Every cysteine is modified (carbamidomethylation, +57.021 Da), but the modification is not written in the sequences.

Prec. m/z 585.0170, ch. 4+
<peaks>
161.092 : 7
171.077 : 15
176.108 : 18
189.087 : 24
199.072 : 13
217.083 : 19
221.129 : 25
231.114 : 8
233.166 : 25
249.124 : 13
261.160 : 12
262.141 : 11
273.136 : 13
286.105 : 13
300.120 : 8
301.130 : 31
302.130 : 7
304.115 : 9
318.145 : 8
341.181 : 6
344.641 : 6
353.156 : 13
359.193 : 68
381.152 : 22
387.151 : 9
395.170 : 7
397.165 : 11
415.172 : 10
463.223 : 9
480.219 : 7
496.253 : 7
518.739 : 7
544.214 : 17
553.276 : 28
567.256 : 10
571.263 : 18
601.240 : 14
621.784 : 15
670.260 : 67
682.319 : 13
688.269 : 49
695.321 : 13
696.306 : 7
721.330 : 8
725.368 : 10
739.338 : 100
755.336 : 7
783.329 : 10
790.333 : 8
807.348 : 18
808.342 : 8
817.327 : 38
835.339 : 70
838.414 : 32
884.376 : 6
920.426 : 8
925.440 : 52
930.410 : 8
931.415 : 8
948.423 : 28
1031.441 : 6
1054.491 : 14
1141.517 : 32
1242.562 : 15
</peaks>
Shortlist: {"HYNEGSFLFTSESVGEGHPDK": "99%"}
Formula: C103H145N27O36; Mass error: +1.9 ppm; Cleavages seen: 18 of 20; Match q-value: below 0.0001; Source protein: S-adenosylmethionine synthase (FUG_LOCUS431796, A0A4U9FA55); Location: 18-38; Taxon: Gibberella zeae; Neutral mass: 2336.039 Da; Order not fixed by the main ion series: H1-Y2, D20-K21
Interpreted peaks: 161.092 [int. TS-CO], 171.077 [int. TS-H2O], 189.087 [int. TS], 199.072 [int. SE-H2O], 217.083 [int. SE], 221.129 [int. FT-CO], 231.114 [int. FT-H2O], 233.166 [int. FL-CO], 249.124 [int. FT], 261.160 [int. FL], 262.141 [y2], 273.136 [a2], 286.105 [int. SES-H2O], 301.130 [b2], 304.115 [int. SES], 341.181 [y3-H2O], 344.641 [b6(2+)], 359.193 [y3], 381.152 [int. GEGH], 397.165 [b3-H2O], 415.172 [b3], 463.223 [y9(2+)], 496.253 [y4], 518.739 [y10-H2O(2+)], 544.214 [b4], 553.276 [y5], 571.263 [y11(2+)], 601.240 [b5], 621.784 [y12(2+)], 670.260 [b6-H2O], 682.319 [y6], 688.269 [b6], 695.321 [y13(2+)], 721.330 [y7-H2O], 739.338 [y7], 807.348 [a7], 817.327 [b7-H2O], 835.339 [b7], 838.414 [y8], 884.376 [b16-NH3(2+)], 920.426 [a8], 925.440 [y9], 930.410 [b8-H2O], 931.415 [b8-H2O+i], 948.423 [b8], 1054.491 [y10], 1141.517 [y11], 1242.562 [y12]

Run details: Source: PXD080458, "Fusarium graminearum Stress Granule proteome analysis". The sample was prepared from Fusarium graminearum. Recorded for this sample: extract: stress granule-enriched fraction. enzyme=trypsin. Instrument = Q Exactive.